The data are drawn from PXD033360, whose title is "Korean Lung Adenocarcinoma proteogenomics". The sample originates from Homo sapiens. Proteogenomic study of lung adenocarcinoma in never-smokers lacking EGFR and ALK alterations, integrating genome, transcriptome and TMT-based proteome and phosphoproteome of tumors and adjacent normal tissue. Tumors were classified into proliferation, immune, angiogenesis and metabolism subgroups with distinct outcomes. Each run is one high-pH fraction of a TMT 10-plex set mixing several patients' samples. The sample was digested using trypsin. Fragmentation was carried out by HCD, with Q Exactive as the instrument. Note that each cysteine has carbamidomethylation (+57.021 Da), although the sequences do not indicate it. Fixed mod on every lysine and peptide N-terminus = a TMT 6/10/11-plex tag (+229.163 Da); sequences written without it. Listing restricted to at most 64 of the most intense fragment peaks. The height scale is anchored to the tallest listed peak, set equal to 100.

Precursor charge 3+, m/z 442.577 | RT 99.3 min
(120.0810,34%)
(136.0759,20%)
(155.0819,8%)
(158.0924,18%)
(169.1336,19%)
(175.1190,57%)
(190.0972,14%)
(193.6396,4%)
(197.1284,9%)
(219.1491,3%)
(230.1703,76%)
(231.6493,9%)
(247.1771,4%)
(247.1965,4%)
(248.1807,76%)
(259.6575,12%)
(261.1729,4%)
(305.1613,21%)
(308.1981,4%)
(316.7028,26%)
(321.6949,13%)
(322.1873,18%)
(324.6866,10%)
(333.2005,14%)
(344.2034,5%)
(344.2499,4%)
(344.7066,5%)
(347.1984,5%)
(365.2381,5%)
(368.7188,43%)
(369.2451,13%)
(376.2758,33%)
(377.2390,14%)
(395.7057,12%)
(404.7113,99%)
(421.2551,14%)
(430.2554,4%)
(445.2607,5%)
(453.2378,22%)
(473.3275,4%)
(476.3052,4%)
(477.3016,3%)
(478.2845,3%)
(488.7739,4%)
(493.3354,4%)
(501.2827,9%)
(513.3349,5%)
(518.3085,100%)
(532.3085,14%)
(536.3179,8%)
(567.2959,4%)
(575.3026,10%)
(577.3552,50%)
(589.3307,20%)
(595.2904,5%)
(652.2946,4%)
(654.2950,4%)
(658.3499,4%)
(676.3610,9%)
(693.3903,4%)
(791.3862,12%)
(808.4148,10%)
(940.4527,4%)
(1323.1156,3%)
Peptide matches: {"RYGSDPVFR": "99%"}
Mods: only the fixed ones
Elemental formula: C57[13C]4H93N16[15N]O16
Share of listed intensity explained: 59%
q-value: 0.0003
Protein: Tetratricopeptide repeat protein 21B (TTC21B, Q7Z4L5)
Location: 32-40
Organism: Homo sapiens
Neutral mass: 1324.709 Da
Residues whose order the peaks leave open: Y2-S4
Peak annotations: 120.0810 (F immonium), 136.0759 (Y immonium), 158.0924 (y1-NH3), 169.1336 (int PV-CO), 175.1190 (y1), 193.6396 (b1++), 197.1284 (int PV), 230.1703 (intact tag), 259.6575 (y4++), 305.1613 (y2-NH3), 322.1873 (y2), 347.1984 (b4++), 395.7057 (b5-H2O++), 404.7113 (b5++), 421.2551 (y3), 453.2378 (b6++), 501.2827 (y4-NH3), 518.3085 (y4), 532.3085 (b2-NH3), 567.2959 (b8-H2O++), 589.3307 (b3-NH3), 676.3610 (b4-NH3), 693.3903 (b4), 791.3862 (b5-NH3), 808.4148 (b5), 940.4527 (y8)